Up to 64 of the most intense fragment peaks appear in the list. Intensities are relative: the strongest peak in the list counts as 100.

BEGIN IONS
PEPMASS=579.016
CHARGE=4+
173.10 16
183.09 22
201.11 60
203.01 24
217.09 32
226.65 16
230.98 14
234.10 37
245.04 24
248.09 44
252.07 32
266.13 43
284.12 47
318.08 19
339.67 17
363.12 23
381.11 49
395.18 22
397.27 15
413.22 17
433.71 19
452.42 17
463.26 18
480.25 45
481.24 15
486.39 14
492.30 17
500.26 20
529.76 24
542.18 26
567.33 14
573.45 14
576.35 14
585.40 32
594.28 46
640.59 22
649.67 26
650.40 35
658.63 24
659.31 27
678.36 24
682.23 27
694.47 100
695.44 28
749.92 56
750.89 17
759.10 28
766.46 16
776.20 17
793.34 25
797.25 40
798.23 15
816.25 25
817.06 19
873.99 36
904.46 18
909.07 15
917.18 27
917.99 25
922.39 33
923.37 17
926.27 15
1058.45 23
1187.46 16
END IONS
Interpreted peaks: 284.12 [y2]; 413.22 [y3]; 542.18 [y4]; 678.36 [y5]; 339.67 [y5^2+]; 793.34 [y6]; 397.27 [y6^2+]; 922.39 [y7]; 1058.45 [y8]; 529.76 [y8^2+]; 1187.46 [y9]; 594.28 [y9^2+]; 659.31 [y10^2+]; 694.47 [y11^2+]; 759.10 [y12^2+]; 816.25 [y13^2+]; 873.99 [y14^2+]; 252.07 [b2]; 381.11 [b3]; 480.25 [b4]; 567.33 [b5]; 682.23 [b6]; 797.25 [b7]; 926.27 [b8]; 266.13 [y2-H2O]; 395.18 [y3-H2O]; 234.10 [b2-H2O]; 363.12 [b3-H2O]; 463.26 [b4-NH3 or y11^3+]; 481.24 [b4 isotope]; 798.23 [b7 isotope]; 923.37 [y7 isotope]
Ranked matches:
1. DK(+8)EVSDDEAEEK(+8)EDK(+8)EEEK(+8) - near certain
Modifications: a heavy SILAC label on K2, a heavy SILAC label on K12, a heavy SILAC label on K15 and a heavy SILAC label on K19 | Elemental formula: C67[13C]24H145N15[15N]8O45 | Monoisotopic mass: 2312.0333 Da | Intensity explained: 55% | Backbone bonds with an ion: 16 of 18 | Protein: Heat shock protein HSP 90-alpha (HSP90AA1, P07900) | Protein positions: 227-245 | Species: Homo sapiens | Precursor neutral mass: 2312.035 Da

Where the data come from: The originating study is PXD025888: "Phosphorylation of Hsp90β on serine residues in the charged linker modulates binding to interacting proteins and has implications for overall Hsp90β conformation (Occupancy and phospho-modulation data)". Source organism: Homo sapiens. The measurements were made on Orbitrap Fusion. The fragment scans are low resolution (about ±0.5 m/z).